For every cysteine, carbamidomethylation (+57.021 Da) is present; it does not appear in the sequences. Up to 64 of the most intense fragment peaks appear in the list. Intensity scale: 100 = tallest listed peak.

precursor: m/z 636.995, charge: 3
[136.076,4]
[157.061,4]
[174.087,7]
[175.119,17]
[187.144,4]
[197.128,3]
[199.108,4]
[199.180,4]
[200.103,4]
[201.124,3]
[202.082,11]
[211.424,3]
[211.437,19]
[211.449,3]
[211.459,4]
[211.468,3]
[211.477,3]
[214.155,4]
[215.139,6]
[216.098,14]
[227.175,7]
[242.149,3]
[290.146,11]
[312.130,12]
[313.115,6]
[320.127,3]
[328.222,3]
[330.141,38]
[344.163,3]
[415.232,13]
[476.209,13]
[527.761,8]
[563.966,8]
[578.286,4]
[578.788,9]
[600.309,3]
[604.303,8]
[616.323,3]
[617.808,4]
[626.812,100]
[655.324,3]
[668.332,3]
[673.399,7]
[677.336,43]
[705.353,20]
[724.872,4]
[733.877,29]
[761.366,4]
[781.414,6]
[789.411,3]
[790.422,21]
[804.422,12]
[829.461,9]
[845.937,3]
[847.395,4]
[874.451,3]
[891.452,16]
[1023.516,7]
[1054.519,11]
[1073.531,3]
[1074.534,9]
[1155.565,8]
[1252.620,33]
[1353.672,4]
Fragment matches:
- y11++, 626.812
- y12++, 677.336
- b3+, 330.141
- y11+, 1252.620
- y13++, 733.877
- y14++, 790.422
- y6+, 705.353
- y1+, 175.119
- y8+, 891.452
- internal-SQ, 216.098
- y4+, 476.209
- b3-H2O+, 312.130
- y7+, 804.422
- y2+, 290.146
- b2+, 202.082
- y9+, 1054.519
- y5+, 604.303
- y10+, 1155.565
- y9++, 527.761
- internal-IL, 227.175
- a2+, 174.087
- b3-NH3+, 313.115
- internal-LT, 215.139
- y14-H2O++, 781.414
- internal-IL-CO, 199.180
- internal-QI-CO, 214.155
- internal-LT-CO, 187.144
- internal-TP, 199.108
- y13-H2O++, 724.872
- y10++, 578.286
- y12+, 1353.672
- y11-H2O++, 617.808
- imm Y, 136.076
- y12-H2O++, 668.332
- internal-QI, 242.149
- internal-VT, 201.124
- y15-NH3++, 845.937
- internal-ILT, 328.222
- internal-LT-H2O, 197.128
Candidates: {"NSQILTPTYSVTKGEDR": "very high, 99%"}
Molecular formula: C81H133N23O30; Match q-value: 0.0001; Protein match: Membrane protein insertase YidC (yidC, P74155); Protein positions: 199-215; Organism: Synechocystis sp.; Residues the ladder does not order: N1-S2, G14-E15

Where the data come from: Material from Synechocystis sp. PCC 6803 substr. GT-I was analysed. Recorded for this sample: strain: PCC 6803 substrain GT-I; material: cells; medium: BG-11; setting: turbidostat photobioreactor, artificial day-night light regime, 7% CO2. The digesting enzyme was trypsin. MS/MS on Q Exactive HF, fragmentation by HCD.